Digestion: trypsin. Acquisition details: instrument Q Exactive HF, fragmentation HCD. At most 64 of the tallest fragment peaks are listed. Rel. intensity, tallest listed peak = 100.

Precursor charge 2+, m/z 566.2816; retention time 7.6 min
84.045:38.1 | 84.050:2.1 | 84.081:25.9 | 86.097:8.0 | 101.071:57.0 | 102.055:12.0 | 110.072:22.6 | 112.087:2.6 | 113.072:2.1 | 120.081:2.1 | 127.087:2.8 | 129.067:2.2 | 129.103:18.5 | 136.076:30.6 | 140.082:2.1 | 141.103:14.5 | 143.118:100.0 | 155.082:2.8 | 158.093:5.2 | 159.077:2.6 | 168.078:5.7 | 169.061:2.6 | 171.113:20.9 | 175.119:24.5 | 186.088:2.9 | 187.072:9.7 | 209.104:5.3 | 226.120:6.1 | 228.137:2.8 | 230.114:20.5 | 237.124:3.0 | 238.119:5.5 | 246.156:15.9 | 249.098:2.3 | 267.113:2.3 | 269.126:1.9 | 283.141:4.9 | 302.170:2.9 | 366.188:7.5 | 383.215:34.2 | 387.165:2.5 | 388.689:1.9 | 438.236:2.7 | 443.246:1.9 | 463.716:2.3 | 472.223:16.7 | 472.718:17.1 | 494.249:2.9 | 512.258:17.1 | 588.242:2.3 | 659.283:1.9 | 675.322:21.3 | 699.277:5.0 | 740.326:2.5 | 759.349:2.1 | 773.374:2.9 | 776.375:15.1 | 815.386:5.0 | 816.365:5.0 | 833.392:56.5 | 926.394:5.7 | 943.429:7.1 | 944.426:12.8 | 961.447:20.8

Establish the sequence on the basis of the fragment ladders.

Converting the precursor at m/z 566.2816 (2+) to neutral mass gives 1130.549 Da.

We read the y series from the C-terminus, starting from water plus a proton (19.018):
y1 175.119: +156.101 = R
y2 246.156: +71.037 = A
y3 383.215: +137.059 = H
y4 512.258: +129.043 = E
y5 675.322: +163.064 = Y
y6 776.375: +101.053 = T
y7 833.392: +57.017 = G
y8 961.447: +128.055 = Q
Delta (MH+ - last y): 170.11 = a gap consistent with A + V, or G + L/I

So far the sequence reads <170.11>QGTYEHAR, with masses in place of the unread parts.

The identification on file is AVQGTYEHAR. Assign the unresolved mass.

Gap 170.11 -> AV (170.106)
Total: 1130.547 Da calculated, 1130.549 Da from the precursor.

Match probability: 0.99
Fragment matches:
175.119,y1
246.156,y2
383.215,y3
512.258,y4
675.322,y5
776.375,y6
388.689,y6++
833.392,y7
961.447,y8
171.113,b2
158.093,y1-NH3
366.188,y3-NH3
494.249,y4-H2O
759.349,y6-NH3
815.386,y7-H2O
816.365,y7-NH3
944.426,y8-NH3
472.223,y8-H2O++
472.718,y8-NH3++
143.118,a2
159.077,int. GT
186.088,int. QG
209.104,int. HA
228.137,int. VQ
84.045,Imm-E-H2O
101.071,Imm-Q
102.055,Imm-E
110.072,Imm-H
112.087,Imm-R-NH3
136.076,Imm-Y